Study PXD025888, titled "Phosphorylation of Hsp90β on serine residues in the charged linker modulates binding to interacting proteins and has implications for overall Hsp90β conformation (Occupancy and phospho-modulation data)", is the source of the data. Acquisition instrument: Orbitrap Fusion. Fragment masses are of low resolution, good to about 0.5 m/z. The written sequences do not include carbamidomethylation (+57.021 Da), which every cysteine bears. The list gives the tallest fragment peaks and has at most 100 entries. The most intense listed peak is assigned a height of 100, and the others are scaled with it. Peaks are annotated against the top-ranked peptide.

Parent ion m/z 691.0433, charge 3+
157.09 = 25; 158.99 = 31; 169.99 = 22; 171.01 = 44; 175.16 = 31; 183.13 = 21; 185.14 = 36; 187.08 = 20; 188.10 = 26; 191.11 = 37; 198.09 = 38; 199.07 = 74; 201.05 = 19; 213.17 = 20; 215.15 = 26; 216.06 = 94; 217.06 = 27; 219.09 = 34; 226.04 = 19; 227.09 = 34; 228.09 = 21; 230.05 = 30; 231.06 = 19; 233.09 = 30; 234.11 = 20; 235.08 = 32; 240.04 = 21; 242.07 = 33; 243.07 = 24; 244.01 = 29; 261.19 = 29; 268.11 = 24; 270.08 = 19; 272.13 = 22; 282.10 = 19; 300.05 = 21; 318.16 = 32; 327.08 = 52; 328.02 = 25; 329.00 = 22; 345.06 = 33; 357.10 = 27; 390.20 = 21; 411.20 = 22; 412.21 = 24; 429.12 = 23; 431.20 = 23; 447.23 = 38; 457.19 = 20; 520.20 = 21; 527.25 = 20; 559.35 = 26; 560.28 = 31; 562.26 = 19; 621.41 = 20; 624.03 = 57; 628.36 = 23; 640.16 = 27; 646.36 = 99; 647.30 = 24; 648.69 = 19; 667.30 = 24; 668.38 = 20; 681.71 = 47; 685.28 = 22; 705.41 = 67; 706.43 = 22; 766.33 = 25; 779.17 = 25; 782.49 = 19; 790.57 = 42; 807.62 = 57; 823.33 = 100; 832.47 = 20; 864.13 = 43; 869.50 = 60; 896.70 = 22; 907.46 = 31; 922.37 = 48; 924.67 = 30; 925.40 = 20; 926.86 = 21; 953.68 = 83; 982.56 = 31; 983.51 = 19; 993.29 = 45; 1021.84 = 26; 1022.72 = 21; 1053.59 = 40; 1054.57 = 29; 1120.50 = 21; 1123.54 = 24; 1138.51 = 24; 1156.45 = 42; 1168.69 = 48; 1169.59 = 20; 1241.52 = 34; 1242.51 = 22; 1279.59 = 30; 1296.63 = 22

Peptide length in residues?
The peptide has 19 residues.

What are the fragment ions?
[(412.21, "y4"), (646.36, "y6"), (782.49, "y7"), (869.50, "y8"), (982.56, "y9"), (1053.59, "y10"), (527.25, "y10++"), (1168.69, "y11"), (1296.63, "y12"), (705.41, "y13++"), (779.17, "y14++"), (807.62, "y15++"), (864.13, "y16++"), (216.06, "b2"), (345.06, "b3"), (628.36, "y6-H2O"), (198.09, "b2-H2O"), (199.07, "b2-NH3"), (327.08, "b3-H2O"), (188.10, "a2"), (685.28, "parent-H2O+++"), (647.30, "y6 isotope"), (983.51, "y9 isotope"), (1054.57, "y10 isotope"), (1169.59, "y11 isotope")]

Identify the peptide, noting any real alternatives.
NTEIGFLQDALSK[Label:13C(6)15N(2)]PHGTVK[Label:13C(6)15N(2)] (confidence 99%)

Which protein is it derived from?
Aspartate--tRNA ligase, mitochondrial (DARS2, Q6PI48), residues 350 to 368.

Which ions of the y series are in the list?
y4, y6, y7, y8, y9, y10, y11, y12, y13, y14, y15 and y16.

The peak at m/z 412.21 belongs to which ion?
Ion: y4. m/z: 412.21. Corresponds to the last 4 residues (GTVK), charge 1+.